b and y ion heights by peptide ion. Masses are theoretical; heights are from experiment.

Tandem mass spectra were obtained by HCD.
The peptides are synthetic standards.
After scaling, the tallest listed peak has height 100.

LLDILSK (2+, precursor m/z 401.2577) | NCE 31
147.113	15	y1
227.175	18	b2
234.145	49	y2
342.202	28	b3
347.229	35	y3
455.286	3	b4
460.313	16	y4
575.340	100	y5
688.424	57	y6

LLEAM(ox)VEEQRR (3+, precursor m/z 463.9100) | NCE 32
175.119	13	y1
227.175	17	b2
230.143	3	y3 2+
294.664	5	y4 2+
331.220	1	y2
356.218	1	b3
359.186	2	y5 2+
408.720	6	y6 2+
459.279	4	y3
482.237	6	y7 2+
517.756	27	y8 2+
582.277	100	y9 2+
588.321	4	y4
638.819	46	y10 2+
717.364	2	y5
816.432	1	y6

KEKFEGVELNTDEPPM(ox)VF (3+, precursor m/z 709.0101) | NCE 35
166.086	100	y1
258.145	4	b2
265.155	32	y2
386.240	6	b3
474.245	5	b8 2+
530.787	7	b9 2+
587.809	11	b10 2+
606.296	19	y5
638.333	5	b11 2+
662.351	6	b5
695.846	40	b12 2+
760.367	77	b13 2+
808.894	15	b14 2+
818.441	13	b7
857.420	6	b15 2+
947.483	10	b8
980.472	6	b17 2+
1060.567	9	b9

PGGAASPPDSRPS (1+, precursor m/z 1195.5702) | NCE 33
203.103	4	y2
212.103	1	b3
283.140	1	b4
354.177	2	b5
359.204	5	y3
441.209	3	b6
446.236	100	y4
538.262	2	b7
561.263	1	y5
658.315	1	y6
750.342	3	b9
755.368	13	y7
837.374	1	b10
842.400	3	y8
913.437	2	y9
984.474	1	y10
993.475	12	b11
1041.496	2	y11
1090.528	2	b12

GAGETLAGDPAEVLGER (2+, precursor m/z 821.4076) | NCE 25
129.066	2	b2
175.119	5	y1
186.087	4	b3
304.162	2	y2
315.130	15	b4
361.183	18	y3
416.178	18	b5
435.738	1	y8 2+
474.267	15	y4
529.262	28	b6
557.280	2	y11 2+
573.336	10	y5
600.299	31	b7
613.822	3	y12 2+
657.320	5	b8
664.346	7	y13 2+
702.378	4	y6
728.868	1	y14 2+
757.378	3	y15 2+
772.347	24	b9
773.415	2	y7
792.897	1	y16 2+
869.400	1	b10
870.468	93	y8
940.437	1	b11
985.495	19	y9
1042.516	100	y10
1069.480	3	b12
1113.553	80	y11
1168.548	3	b13
1226.638	24	y12
1281.632	3	b14
1327.685	14	y13
1338.654	1	b15
1456.728	1	y14
1467.696	1	b16
1513.749	1	y15

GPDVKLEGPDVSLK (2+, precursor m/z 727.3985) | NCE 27
147.113	21	y1
155.081	5	b2
260.197	15	y2
270.108	42	b3
347.229	28	y3
369.177	56	b4
446.297	36	y4
479.266	1	y9 2+
497.272	18	b5
504.753	4	b10 2+
543.314	23	y10 2+
554.288	4	b11 2+
561.324	1	y5
592.848	60	y11 2+
597.804	4	b12 2+
610.356	40	b6
650.361	14	y12 2+
654.346	1	b13 2+
658.377	16	y6
698.888	8	y13 2+
715.398	78	y7
739.398	49	b7
796.420	11	b8
844.441	65	y8
957.525	100	y9
1008.500	25	b10
1085.620	58	y10
1107.568	15	b11
1184.688	8	y11
1194.600	13	b12
1299.715	6	y12
1307.684	13	b13

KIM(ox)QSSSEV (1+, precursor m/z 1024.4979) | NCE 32
389.222	52	b3
517.280	51	b4
604.312	36	b5
636.284	37	y6
691.344	53	b6
783.319	33	y7
907.419	100	b8

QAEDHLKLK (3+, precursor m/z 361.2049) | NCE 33
147.113	100	y1
200.103	2	b2
260.197	70	y2
319.721	43	y5 2+
377.235	26	y6 2+
388.292	41	y3
411.709	2	b7 2+
441.756	16	y7 2+
468.251	7	b8 2+
477.274	11	y8 2+
501.376	44	y4
638.435	12	y5
753.462	9	y6

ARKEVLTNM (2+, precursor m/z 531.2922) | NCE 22
150.058	19	y1
264.101	100	y2
365.149	53	y3
399.745	35	b7 2+
456.767	70	b8 2+
478.233	23	y4
485.283	42	b4
584.352	76	b5
697.436	90	b6
798.483	98	b7
912.526	19	b8

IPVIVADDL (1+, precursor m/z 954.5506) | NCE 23
211.144	3	b2
310.213	35	b3
423.297	57	b4
433.193	4	y4
522.365	100	b5
532.261	17	y5
593.402	60	b6
645.345	33	y6
708.429	60	b7
823.456	93	b8
841.467	21	y8

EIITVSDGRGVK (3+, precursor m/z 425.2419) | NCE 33
147.113	10	y1
152.105	1	y3 2+
243.134	7	b2
246.181	1	y2
258.666	8	y5 2+
303.203	2	y3
316.180	2	y6 2+
359.696	23	y7 2+
409.230	21	y8 2+
457.266	1	b4
459.304	1	y4
459.754	28	y9 2+
516.325	26	y5
631.352	13	y6
718.384	100	y7
817.453	22	y8
918.500	13	y9